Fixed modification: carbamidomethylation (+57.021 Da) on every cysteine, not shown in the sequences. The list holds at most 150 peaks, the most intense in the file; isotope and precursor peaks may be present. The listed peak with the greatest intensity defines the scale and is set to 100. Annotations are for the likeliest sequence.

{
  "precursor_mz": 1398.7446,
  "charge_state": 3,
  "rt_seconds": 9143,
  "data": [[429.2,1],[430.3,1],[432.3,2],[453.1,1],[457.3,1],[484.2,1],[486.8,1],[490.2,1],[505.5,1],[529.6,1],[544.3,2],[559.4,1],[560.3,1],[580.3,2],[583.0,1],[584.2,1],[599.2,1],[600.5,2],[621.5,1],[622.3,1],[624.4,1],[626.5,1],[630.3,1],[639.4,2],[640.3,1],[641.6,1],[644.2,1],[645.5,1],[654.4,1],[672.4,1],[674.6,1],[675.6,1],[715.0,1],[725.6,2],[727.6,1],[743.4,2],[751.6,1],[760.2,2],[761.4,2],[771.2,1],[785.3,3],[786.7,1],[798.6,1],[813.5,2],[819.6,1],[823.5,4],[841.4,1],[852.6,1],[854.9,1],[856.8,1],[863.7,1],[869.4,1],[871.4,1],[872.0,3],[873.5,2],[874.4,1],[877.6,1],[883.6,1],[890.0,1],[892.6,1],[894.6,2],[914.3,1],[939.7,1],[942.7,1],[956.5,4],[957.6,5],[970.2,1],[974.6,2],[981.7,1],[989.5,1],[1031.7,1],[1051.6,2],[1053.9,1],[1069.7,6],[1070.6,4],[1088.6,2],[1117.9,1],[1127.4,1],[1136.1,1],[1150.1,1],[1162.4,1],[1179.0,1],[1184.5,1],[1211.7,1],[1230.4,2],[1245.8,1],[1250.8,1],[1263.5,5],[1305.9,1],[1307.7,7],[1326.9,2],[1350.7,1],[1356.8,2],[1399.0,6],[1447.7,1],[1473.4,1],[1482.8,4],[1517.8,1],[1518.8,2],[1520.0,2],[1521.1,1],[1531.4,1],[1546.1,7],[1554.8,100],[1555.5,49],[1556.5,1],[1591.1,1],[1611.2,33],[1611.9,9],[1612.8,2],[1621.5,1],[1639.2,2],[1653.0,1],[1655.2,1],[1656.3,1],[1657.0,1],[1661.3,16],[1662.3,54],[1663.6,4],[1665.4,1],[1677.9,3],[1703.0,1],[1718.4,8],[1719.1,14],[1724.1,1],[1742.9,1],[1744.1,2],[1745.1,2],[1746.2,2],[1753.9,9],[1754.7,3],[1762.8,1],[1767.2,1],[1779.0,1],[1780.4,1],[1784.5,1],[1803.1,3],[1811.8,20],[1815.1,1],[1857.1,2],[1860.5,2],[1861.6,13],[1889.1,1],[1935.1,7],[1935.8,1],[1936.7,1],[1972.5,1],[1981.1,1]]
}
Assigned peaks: 823.5 y(7), 872.0 y(16)^2+, 1263.5 y(24)^2+, 1554.8 y(30)^2+, 1611.2 y(31)^2+, 1661.3 y(32)^2+, 1753.9 y(34)^2+, 1860.5 y(36)^2+, 873.5 b(8), 544.3 b(10)^2+, 743.4 b(7)-17, 956.5 b(9)-18, 957.6 b(9)-17, 1069.7 b(10)-18, 874.4 b(8) isotope
Candidate sequences: {"AQQFVDALTLPLVSVSLGGVETILSHPATMSHAALPEEVR[Label:13C(6)15N(4)]": "90%"}
Formula: C180[13C]6H303N45[15N]4O58S
Theoretical neutral mass: 4193.2070 Da
Precursor mass error: +1.2 ppm
Matched intensity: 37%
Backbone bonds with an ion: 8 of 39
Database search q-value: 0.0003
Order taken from the database: A1-F4, V5-D6, A7-L8, P11-S16, L17-L24, S25-A33, A34-R40

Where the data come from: The biological material was derived from Staphylococcus aureus subsp. aureus str. Newman. The peptides come from proteins digested with trypsin. The method of fragmentation was CID. Fragment masses are of low resolution, good to about 0.5 m/z.